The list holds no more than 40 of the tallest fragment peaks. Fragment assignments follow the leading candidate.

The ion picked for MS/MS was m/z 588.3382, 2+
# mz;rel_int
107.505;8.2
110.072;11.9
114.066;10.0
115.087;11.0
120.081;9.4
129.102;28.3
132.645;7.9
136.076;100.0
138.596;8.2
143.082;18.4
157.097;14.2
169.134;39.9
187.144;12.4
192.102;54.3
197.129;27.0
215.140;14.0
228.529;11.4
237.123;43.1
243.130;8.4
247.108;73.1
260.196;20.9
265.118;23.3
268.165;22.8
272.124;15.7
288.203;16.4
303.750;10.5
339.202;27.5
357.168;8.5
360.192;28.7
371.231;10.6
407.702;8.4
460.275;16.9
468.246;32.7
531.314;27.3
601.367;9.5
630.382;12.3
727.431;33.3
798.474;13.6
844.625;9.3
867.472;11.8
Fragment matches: 115.09: int AA-CO, 129.10: y(1)-H2O, 136.08: imm. Y, 143.08: int AA, 169.13: int PV-CO, 187.14: int TL-CO, 197.13: int PV, 215.14: int TL, 237.12: a(2), 247.11: b(2)-H2O, 260.20: y(2), 265.12: b(2), 268.17: int APV, 272.12: int AAE, 339.20: int APVA, 360.19: b(3)-H2O, 371.23: y(3)-H2O, 460.28: y(4), 468.25: int PVAAE, 531.31: y(5), 630.38: y(6), 727.43: y(7), 798.47: y(8)
What it could be: {"YTLAPVAAELK": "secure, 99%"}
Matched intensity: 75%
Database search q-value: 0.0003
Protein's organism: Drosophila melanogaster

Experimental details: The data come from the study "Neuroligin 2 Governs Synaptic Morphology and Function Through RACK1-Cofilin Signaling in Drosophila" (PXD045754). The sample analysed here came from Drosophila melanogaster. Pull-down of protein complexes from Drosophila adult head lysates with GFP-Trap agarose or GST antibody plus Protein A/G agarose; trypsin digestion; LC-MS/MS on Q Exactive; searched against UniProt Drosophila proteins. The sample: extract: affinity pull-down. Enzyme used for proteolysis: trypsin. Spectra were acquired by HCD fragmentation; the instrument was Q Exactive.